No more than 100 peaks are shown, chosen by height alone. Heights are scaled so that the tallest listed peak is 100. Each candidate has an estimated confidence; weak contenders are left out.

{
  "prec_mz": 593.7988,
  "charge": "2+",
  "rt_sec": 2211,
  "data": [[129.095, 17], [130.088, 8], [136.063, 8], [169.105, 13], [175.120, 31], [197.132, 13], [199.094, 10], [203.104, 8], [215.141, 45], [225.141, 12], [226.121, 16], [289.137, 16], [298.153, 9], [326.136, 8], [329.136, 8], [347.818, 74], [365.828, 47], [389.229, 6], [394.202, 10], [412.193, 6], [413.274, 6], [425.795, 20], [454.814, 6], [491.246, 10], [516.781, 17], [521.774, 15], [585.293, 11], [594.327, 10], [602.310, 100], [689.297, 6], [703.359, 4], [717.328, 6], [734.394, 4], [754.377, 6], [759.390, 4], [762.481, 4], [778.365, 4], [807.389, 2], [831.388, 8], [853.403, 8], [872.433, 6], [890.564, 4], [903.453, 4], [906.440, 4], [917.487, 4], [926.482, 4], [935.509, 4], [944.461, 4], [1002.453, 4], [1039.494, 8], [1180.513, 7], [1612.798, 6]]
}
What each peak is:
175.120 → y1 +R
602.310 → y5
717.328 → y6 +D
831.388 → y7 +N
944.461 → y8 +I
585.293 → b5
289.137 → y2-17
215.141 → a2
Best hit: ELINDPQAMR (very strong)
Formula: C49H83N15O17S
Monoisotopic mass: 1185.5812 Da
Bonds covered: 5 of 9
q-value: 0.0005
Protein: Distinct helicase family with a unique C-terminal domain including a metal-binding cysteine cluster (Cgl0737, Q8NSD9)
Position in protein: 158-167
Protein's organism: Corynebacterium glutamicum

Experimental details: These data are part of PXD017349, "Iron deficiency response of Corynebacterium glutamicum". Taxonomy: Corynebacterium glutamicum ATCC 13032. Recorded for this sample: strain: ATCC 13032; genotype: wild type; material: cells; medium: glucose minimal medium; time: late exponential phase; treatment: regular iron; dose: 36 µM iron. Protein digestion was performed with trypsin. Recorded on TripleTOF 6600.